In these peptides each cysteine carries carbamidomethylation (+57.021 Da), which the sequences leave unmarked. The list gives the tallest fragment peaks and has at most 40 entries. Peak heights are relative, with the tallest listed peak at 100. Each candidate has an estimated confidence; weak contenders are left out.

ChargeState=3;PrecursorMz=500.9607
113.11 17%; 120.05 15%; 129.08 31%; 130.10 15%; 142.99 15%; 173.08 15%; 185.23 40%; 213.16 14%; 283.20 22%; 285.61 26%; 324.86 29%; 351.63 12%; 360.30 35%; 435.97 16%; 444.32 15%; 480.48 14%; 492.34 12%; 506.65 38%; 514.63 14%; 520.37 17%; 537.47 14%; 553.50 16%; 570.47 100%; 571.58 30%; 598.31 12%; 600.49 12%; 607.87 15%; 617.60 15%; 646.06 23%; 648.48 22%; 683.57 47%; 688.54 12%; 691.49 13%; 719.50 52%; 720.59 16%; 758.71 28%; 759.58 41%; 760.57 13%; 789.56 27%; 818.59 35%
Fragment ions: 120.05 = immonium F, 285.61 = y8(3+) or y5(2+), 324.86 = b5(2+), 360.30 = y3, 492.34 = a4, 520.37 = b4, 570.47 = y5, 648.48 = b5, 683.57 = y6, 719.50 = b6, 720.59 = b6 isotope, 818.59 = b7
Candidates, best first:
#1 DRTFQAVLPLRGK - 99%
Modified residues: none
Molecular formula: C67H113N21O18
Precursor error: +2.0 ppm
Explained intensity: 42%
Backbone bonds with an ion: 6 of 12

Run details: Sample from Methylorubrum extorquens PA1. Conditions of this sample: strain: PA1; material: bacterial cells. The proteins underwent trypsin digestion. Instrument: Orbitrap Fusion; fragmentation: HCD. Fragment m/z values are accurate only to about 0.5.